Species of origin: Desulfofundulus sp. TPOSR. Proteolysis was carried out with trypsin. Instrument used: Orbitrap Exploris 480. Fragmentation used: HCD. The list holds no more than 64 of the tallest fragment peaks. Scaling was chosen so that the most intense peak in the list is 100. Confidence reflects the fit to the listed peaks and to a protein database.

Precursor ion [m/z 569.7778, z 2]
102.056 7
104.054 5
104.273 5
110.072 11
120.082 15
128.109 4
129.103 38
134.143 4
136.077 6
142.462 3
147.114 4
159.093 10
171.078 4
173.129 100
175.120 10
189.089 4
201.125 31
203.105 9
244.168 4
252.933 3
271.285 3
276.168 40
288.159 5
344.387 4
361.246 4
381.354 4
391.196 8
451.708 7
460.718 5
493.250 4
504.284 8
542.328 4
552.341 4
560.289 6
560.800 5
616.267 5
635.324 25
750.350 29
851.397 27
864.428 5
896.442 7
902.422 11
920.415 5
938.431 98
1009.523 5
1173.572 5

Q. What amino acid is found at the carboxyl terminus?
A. Arginine, R.

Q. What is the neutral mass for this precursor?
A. The calculation (m/z − 1.00728) × 2 returns 1137.541 Da.

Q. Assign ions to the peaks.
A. 175.12 -> y1 +R | 276.17 -> y2 +T | 391.20 -> y3 +D | 504.28 -> y4 +L | 635.32 -> y5 +M | 750.35 -> y6 +D | 851.40 -> y7 +T | 938.43 -> y8 +S | 201.13 -> b2 +SL | 288.16 -> b3 +S | 920.42 -> y8-H2O | 460.72 -> y8-H2O(2+) | 173.13 -> a2 | 171.08 -> int(ST-H2O) | 189.09 -> int(ST) | 104.05 -> imm(M)

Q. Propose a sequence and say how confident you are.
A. SLSTDMLDTR
Chance of being right: 0.99
Next best: nothing close

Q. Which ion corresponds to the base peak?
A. The peak at m/z 173.129 is assigned to a2, which represents the first 2 residues (SL), charge 1+, minus CO.

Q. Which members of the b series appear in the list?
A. b2 and b3.